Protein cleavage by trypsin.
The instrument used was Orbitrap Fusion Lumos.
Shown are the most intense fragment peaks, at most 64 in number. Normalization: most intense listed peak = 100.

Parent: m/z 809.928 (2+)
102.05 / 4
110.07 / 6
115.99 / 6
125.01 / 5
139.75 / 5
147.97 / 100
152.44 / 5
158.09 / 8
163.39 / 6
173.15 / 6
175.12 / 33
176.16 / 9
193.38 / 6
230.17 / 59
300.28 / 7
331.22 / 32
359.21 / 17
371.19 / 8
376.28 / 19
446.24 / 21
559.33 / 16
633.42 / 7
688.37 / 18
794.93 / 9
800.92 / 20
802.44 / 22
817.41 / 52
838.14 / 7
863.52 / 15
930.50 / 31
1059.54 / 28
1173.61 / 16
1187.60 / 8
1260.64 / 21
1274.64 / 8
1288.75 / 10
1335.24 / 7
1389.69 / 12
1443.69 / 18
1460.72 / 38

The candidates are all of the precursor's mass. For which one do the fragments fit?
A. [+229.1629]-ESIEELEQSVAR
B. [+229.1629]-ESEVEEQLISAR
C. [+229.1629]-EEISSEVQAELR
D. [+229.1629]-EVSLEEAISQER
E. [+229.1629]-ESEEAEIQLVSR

Candidate A, [+229.1629]-ESIEELEQSVAR. b and y ions matched: 13 for A, 5 for B, 4 for C, 3 for D and 5 for E.

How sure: 99%
Peak annotations: 175.12 y1; 802.44 y7; 1173.61 y10; 1260.64 y11; 359.21 b1; 446.24 b2; 559.33 b3; 688.37 b4; 817.41 b5; 930.50 b6; 1059.54 b7; 1187.60 b8; 1274.64 b9; 158.09 y1-NH3; 331.22 a1; 800.92 p-H2O++; 371.19 internal LEQ; 102.05 Imm-E; 230.17 cleaved tag